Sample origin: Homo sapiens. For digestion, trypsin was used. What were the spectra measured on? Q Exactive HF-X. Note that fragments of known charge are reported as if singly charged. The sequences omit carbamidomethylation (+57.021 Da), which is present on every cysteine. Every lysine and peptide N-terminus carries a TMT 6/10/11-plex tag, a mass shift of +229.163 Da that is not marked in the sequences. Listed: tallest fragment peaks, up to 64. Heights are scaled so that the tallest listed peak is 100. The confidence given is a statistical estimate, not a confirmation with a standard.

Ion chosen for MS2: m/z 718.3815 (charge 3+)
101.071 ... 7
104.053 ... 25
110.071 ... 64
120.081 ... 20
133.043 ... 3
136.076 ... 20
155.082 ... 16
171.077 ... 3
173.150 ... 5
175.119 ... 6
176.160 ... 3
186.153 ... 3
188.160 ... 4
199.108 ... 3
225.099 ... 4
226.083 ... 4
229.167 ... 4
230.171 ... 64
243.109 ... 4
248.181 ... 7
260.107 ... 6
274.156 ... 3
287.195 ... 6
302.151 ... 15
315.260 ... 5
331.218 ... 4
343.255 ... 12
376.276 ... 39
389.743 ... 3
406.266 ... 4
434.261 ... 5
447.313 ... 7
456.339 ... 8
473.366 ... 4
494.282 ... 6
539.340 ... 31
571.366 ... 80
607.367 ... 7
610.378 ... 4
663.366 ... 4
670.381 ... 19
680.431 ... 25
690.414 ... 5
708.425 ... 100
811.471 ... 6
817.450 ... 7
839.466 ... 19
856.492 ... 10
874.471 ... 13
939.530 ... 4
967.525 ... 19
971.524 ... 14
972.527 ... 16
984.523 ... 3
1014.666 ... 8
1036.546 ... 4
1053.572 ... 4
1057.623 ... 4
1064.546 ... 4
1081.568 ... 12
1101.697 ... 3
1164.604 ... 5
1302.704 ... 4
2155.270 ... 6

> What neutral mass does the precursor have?
Take the m/z, subtract 1.00728, multiply what remains by 3, and you get 2152.123 Da.

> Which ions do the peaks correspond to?
376.276 y1+
539.340 y2+
670.381 y3+
817.450 y4+
874.471 y5+
971.524 y6+
343.255 b1+
456.339 b2+
571.366 b3+
708.425 b4+
839.466 b5+
967.525 b6+
1081.568 b7+
690.414 b4-H2O+
1064.546 b7-NH3+
1164.604 b8-H2O+
315.260 a1+
680.431 a4+
811.471 a5+
939.530 a6+
1053.572 a7+
155.082 internal PG
199.108 internal TP
243.109 internal QN
260.107 internal MQ
302.151 internal PGF
101.071 immonium Q
104.053 immonium M
110.071 immonium H
120.081 immonium F
136.076 immonium Y
230.171 tag ion
972.527 y6+ isotope

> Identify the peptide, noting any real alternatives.
LLDHMQNTPGFMYK [confident]

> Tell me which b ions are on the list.
b1, b2, b3, b4, b5, b6 and b7.